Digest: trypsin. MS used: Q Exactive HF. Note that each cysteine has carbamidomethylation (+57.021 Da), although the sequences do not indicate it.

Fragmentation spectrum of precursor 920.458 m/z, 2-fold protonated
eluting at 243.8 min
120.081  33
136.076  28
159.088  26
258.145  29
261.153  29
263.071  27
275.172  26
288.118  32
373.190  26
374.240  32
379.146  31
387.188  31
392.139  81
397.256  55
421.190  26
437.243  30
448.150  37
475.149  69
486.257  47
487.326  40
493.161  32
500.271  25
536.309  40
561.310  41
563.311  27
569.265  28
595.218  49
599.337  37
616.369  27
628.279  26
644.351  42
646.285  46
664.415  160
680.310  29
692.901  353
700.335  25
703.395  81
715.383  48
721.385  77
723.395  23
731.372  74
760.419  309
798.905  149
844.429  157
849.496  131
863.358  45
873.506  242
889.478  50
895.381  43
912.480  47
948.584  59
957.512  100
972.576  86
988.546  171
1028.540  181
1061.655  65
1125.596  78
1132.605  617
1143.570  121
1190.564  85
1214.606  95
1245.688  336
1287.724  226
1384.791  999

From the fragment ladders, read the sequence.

The precursor ion at m/z 920.458 carries charge 2+, so its neutral mass is 1838.901 Da.

y series read C-terminus first; origin at water plus a proton (19.018):
y2 275.172: +256.154 = possibly K + Q (order not shown)
y3 374.240: +99.068 = V
y4 487.326: +113.086 = L/I
y5 616.369: +129.043 = E
y6 703.395: +87.026 = S
y7 760.419: +57.024 = G
y8 873.506: +113.087 = L/I
y9 972.576: +99.070 = V
y10 1132.605: +160.029 = C(+57.02)
y11 1245.688: +113.083 = L/I
From the last y ion to the intact peptide (MH+): 594.22 = a gap that this step does not resolve

We read the b series from the N-terminus, starting from a proton (1.007):
b(n) 288.118: +287.111 = possibly T + W (order not shown)
b(n) 448.150: +160.032 = C(+57.02)
b(n) 595.218: +147.068 = F

The steps fix <gap 287.111>CFLCVLGSELV<gap 256.154>, where a mass stands for residues that they leave open. Mass does not tell L from I, so L stands for either.

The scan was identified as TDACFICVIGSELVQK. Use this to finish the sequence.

287.111: TDA, 287.112 by calculation
256.154: QK, 256.154 by calculation
Total: 1838.891 Da calculated, 1838.901 Da from the precursor.

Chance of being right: 0.99
Peak assignments:
275.172	y2
374.240	y3
487.326	y4
616.369	y5
703.395	y6
760.419	y7
873.506	y8
972.576	y9
1132.605	y10
1245.688	y11
288.118	b3
448.150	b4
595.218	b5
258.145	y2-NH3
599.337	y5-NH3
373.190	internal-ICV
379.146	internal-ACF
387.188	internal-IGSE
421.190	internal-CFI
120.081	imm. F